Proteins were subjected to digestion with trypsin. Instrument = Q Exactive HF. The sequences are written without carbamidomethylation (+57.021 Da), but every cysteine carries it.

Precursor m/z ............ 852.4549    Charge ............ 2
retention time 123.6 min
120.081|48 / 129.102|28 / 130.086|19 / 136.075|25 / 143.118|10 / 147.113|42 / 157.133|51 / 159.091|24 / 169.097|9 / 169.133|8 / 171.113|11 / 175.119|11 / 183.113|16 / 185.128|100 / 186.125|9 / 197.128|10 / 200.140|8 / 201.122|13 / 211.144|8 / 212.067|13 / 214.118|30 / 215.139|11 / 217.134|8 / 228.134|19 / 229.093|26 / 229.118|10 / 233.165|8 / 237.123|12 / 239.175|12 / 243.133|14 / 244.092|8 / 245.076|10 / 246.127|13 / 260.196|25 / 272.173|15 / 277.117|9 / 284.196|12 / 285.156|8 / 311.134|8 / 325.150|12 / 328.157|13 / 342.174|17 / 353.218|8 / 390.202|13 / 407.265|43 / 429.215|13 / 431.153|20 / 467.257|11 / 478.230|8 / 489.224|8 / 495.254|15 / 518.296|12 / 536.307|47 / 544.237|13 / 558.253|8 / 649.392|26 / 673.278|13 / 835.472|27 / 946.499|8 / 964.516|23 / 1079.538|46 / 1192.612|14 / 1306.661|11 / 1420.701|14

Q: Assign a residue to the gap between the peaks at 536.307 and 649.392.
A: Observed difference: 113.085. Matching residue: leucine or isoleucine (L/I). Residue mass: 113.084.

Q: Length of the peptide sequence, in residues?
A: Length: 14 residues.

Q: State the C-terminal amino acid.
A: Residue: lysine (K).

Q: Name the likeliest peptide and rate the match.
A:
1. LAVNNLDEWIEFLK (confidence 99%)

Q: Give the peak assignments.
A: 120.081 -> imm. F; 129.102 -> y1-H2O+; 130.086 -> y1-NH3+; 143.118 -> AV-CO internal; 147.113 -> y1+; 157.133 -> a2+; 159.091 -> imm. W; 171.113 -> AV internal; 185.128 -> b2+; 186.125 -> VN-CO internal; 200.140 -> NL-CO internal; 201.122 -> LD-CO internal; 214.118 -> VN internal; 215.139 -> IE-CO internal; 228.134 -> NL internal; 229.093 -> NN internal; 229.118 -> LD internal; 243.133 -> IE internal; 245.076 -> DE internal; 260.196 -> y2+; 277.117 -> EF internal; 284.196 -> b3+; 285.156 -> AVN internal; 342.174 -> NNL internal; 390.202 -> IEF internal; 407.265 -> y3+; 429.215 -> EWI internal; 431.153 -> DEW internal; 495.254 -> b5-NH3+; 518.296 -> y4-H2O+; 536.307 -> y4+; 544.237 -> LDEW internal; 558.253 -> EWIE internal; 649.392 -> y5+; 835.472 -> y6+; 946.499 -> y7-H2O+; 964.516 -> y7+; 1079.538 -> y8+; 1192.612 -> y9+; 1306.661 -> y10+; 1420.701 -> y11+

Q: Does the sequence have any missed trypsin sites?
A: It has none.

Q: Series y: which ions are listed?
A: y1, y2, y3, y4, y5, y6, y7, y8, y9, y10 and y11.

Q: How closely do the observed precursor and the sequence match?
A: The m/z calculates to 852.4538, so the error is +1.3 ppm.